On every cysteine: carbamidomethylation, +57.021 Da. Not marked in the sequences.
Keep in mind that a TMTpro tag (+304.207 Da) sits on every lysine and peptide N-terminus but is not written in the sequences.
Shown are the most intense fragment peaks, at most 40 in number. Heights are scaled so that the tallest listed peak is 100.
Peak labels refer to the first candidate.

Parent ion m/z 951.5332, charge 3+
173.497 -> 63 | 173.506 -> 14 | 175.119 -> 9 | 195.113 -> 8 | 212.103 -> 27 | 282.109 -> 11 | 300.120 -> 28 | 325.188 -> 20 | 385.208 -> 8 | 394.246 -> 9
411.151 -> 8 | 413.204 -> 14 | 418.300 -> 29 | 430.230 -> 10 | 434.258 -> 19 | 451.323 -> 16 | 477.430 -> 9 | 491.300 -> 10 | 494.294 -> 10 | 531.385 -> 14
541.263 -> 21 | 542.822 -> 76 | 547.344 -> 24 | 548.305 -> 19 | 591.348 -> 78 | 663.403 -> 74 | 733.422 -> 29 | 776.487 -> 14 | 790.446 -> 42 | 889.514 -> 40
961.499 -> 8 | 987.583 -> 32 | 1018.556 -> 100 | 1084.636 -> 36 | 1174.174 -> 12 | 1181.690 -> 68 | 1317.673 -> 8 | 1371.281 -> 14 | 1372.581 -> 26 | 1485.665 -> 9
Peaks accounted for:
| m/z | ion |
|---|---|
| 663.403 | y3 |
| 776.487 | y4 |
| 987.583 | y6 |
| 494.294 | y6^2 |
| 1084.636 | y7 |
| 542.822 | y7^2 |
| 1181.690 | y8 |
| 591.348 | y8^2 |
| 434.258 | b1 |
| 547.344 | b2 |
| 733.422 | b3 |
| 790.446 | b4 |
| 889.514 | b5 |
| 1018.556 | b6 |
| 1317.673 | b9 |
| 195.113 | internal PP |
| 212.103 | internal PN |
| 282.109 | internal PSD-18 |
| 300.120 | internal PSD |
| 325.188 | internal PNL |
| 413.204 | internal VEPS |
| 541.263 | internal PSDLQ |
Candidate sequences:
1) EIWGVEPSDLQIPPPNLPKD (very high, 99%)
Modifications: only the fixed ones
Formula: C119[13C]14H208N26[15N]4O38
Monoisotopic mass: 2851.5617 Da
Precursor error: +5.6 ppm
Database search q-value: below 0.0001
From protein: Glycogen phosphorylase, brain form (Pygb, Q8CI94)
Residues: 824-843
Organism: Mus musculus
Observed mass: 2851.578 Da
Order not fixed by the main ion series: P7-D9, L10-I12, P15-N16, P18-D20

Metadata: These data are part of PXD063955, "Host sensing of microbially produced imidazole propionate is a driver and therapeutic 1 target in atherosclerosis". The specimen is from Mus musculus. Protease for the digest: trypsin. Mass spectrometer: Orbitrap Fusion. Fragmentation method: HCD.